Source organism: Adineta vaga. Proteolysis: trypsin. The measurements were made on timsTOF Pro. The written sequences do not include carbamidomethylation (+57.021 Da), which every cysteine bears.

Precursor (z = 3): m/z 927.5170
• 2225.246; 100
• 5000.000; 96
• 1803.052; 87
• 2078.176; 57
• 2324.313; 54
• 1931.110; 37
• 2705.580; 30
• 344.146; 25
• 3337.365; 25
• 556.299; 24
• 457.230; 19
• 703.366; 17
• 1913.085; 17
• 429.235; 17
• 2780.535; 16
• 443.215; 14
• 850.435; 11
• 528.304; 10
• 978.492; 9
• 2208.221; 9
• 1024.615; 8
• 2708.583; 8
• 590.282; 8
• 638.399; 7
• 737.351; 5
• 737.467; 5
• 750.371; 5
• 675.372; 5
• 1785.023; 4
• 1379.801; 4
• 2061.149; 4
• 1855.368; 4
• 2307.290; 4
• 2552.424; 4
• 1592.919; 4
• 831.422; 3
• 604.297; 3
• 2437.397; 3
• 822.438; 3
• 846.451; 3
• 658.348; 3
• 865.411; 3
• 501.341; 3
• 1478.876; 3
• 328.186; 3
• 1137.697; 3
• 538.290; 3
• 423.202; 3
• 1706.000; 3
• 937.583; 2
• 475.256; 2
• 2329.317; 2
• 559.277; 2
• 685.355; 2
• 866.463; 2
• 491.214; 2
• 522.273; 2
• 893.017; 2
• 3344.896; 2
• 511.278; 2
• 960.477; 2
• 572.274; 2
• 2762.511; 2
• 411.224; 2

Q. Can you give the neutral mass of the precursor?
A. 2779.529 Da; that is (m/z − 1.00728) times 3.

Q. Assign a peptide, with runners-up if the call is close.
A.
#1 LDDIVFFQPLNVNQLSSIVHLQLK, firm

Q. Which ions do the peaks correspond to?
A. int DIV 328.186 | b3 344.146 | int FFQ 423.202 | a4 429.235 | int DDIV 443.215 | b4 457.230 | int DIVF 475.256 | y4 501.341 | int VFFQ 522.273 | a5 528.304 | b5-H2O 538.290 | b5 556.299 | y5 638.399 | a6 675.372 | b6-H2O 685.355 | b6 703.366 | y6 737.467 | a7 822.438 | b7 850.435 | y16-H2O^2+ 893.017 | y8 937.583 | b8-H2O 960.477 | b8 978.492 | y9 1024.615 | y10 1137.697 | y12 1379.801 | y13 1478.876 | y14 1592.919 | y15 1706.000 | y16 1803.052 | y17-H2O 1913.085 | y17 1931.110 | y18-NH3 2061.149 | y18 2078.176 | y19-NH3 2208.221 | y19 2225.246 | y20-NH3 2307.290 | y20 2324.313 | y21 2437.397 | y22 2552.424 | precursor 2780.535

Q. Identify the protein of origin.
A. Clp R domain-containing protein (EDS130_LOCUS41518, A0A815RTB3, Adineta ricciae), residues 1099 to 1122 (other genes whose proteins hold it: 1).

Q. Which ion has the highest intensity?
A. That peak, m/z 2225.246, is y19: the last 19 residues (FFQPLNVNQLSSIVHLQLK), charge 1+.

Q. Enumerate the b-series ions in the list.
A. b3, b4, b5, b6, b7 and b8.